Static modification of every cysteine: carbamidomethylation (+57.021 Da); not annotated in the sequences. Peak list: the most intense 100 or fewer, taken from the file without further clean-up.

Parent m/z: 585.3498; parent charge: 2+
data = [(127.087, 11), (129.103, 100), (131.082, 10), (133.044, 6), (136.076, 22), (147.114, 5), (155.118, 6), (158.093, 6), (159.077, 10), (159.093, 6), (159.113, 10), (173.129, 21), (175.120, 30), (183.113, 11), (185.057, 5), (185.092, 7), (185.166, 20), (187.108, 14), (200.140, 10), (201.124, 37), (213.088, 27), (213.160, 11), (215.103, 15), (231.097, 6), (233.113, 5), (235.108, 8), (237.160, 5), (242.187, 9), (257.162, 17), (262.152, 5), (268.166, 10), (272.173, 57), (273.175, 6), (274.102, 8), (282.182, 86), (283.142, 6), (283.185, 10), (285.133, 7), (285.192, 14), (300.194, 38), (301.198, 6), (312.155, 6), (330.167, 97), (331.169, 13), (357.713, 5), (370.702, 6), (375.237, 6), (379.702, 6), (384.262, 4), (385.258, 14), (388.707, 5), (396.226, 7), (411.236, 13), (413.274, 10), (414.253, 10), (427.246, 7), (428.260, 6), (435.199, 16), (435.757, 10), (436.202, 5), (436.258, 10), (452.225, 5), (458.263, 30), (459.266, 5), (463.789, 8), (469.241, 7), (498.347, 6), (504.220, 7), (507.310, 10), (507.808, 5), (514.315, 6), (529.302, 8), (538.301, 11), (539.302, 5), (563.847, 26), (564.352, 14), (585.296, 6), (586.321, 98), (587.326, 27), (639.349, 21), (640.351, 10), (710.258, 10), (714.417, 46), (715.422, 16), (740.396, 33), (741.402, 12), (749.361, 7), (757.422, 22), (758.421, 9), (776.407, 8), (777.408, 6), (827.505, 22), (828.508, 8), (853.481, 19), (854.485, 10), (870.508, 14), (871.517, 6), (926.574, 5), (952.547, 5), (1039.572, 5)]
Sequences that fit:
1) SLVLDLKQ[Deamidated]PR	0.98
Elemental formula: C52H92N14O16
Calculated mass: 1168.6816 Da
Bond coverage: 5 of 9
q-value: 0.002
Protein's organism: Homo sapiens
Measured neutral mass: 1168.685 Da
Assignments:
158.093 → y1-17
173.129 → a2
175.120 → y1
183.113 → b2-18
201.124 → b2
272.173 → y2
273.175 → y2 iso1
282.182 → b3-18
283.185 → b3-18 iso1
300.194 → b3
301.198 → b3 iso1
370.702 → y6-17^2+
413.274 → b4
427.246 → y7-17^2+
435.757 → y7^2+
436.258 → y7^2+ iso1
740.396 → y6-17
741.402 → y6-17 iso1
757.422 → y6
758.421 → y6 iso1
853.481 → y7-17
854.485 → y7-17 iso1
870.508 → y7
871.517 → y7 iso1
952.547 → y8-17

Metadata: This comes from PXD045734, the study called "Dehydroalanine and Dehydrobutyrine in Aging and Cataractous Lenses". The sample derives from Homo sapiens. Experimental condition: material: lens fiber cells; extract: urea-insoluble fraction; lens region: outer nucleus. The sample was digested using trypsin. Data were collected with HCD fragmentation on Q Exactive.